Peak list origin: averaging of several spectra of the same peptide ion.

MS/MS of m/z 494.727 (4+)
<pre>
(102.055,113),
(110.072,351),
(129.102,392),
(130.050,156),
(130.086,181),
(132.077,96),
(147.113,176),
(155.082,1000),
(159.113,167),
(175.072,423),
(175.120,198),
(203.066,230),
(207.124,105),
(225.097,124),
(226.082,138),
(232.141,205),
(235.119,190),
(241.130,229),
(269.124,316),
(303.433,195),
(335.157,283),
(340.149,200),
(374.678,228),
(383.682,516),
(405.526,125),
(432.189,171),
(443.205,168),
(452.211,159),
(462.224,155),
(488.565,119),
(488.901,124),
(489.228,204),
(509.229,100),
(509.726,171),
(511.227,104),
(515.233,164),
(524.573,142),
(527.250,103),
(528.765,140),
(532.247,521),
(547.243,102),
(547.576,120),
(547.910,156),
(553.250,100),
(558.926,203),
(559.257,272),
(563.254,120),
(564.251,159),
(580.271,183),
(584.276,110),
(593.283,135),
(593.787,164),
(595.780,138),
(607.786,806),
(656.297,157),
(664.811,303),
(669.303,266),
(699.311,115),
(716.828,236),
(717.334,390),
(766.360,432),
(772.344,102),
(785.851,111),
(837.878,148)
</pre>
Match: DSVNQNQHESERNYQK
Posterior probability: 90%
Mods: none
Molecular formula: C79H122N28O32
Intensity explained: 25%
Peak assignments:
mz,ion
175.07,a2
129.10,y1-H2O
717.33,y11^2+ 13C
110.07,imm. H
559.26,y13^3+ 13C
716.83,y11^2+
203.07,b2
558.93,y13^3+
130.09,y1-NH3
147.11,y1
837.88,y13^2+
595.78,y9^2+
102.06,imm. E
527.25,y8^2+
772.34,y12-NH3^2+

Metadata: In terms of species, the sample is from Escherichia coli. Fragmentation type: HCD.